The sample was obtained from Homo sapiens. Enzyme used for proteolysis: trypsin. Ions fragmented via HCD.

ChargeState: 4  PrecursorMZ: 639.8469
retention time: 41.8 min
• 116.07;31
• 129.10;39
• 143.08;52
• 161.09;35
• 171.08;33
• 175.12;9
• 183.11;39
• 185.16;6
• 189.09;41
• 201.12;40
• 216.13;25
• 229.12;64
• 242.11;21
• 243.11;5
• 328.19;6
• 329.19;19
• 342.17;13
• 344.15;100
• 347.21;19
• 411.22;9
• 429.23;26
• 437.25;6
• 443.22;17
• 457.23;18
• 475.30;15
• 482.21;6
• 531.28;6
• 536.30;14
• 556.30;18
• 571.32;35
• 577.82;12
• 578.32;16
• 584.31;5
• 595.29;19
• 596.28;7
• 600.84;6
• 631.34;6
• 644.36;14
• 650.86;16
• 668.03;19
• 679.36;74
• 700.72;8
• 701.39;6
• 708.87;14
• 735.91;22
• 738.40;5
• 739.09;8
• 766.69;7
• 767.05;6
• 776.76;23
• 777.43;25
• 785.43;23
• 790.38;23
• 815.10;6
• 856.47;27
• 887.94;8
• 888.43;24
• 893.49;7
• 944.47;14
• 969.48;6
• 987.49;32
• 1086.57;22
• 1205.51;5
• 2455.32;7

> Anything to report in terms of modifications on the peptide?
No modification to report.

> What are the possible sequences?
LDDLVSKSEVLGTQSKAFYKTAR (firm, 99%)

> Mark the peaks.
175.12	y1
201.12	a2
216.13	internal SK
229.12	b2
328.19	internal DLV
329.19	y3-H2O
344.15	b3
347.21	y3
443.22	internal DDLV
457.23	b4
475.30	y4
536.30	y9++
556.30	b5
650.86	y11++
679.36	b13++
700.72	y19+++
735.91	y13++
776.76	y21+++
785.43	y6
815.10	y22+++
856.47	y7
893.49	y16++
969.48	b9-H2O
987.49	b9
1086.57	b10

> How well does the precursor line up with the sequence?
Taking 639.8472 as the calculated m/z, the error equals -0.4 ppm.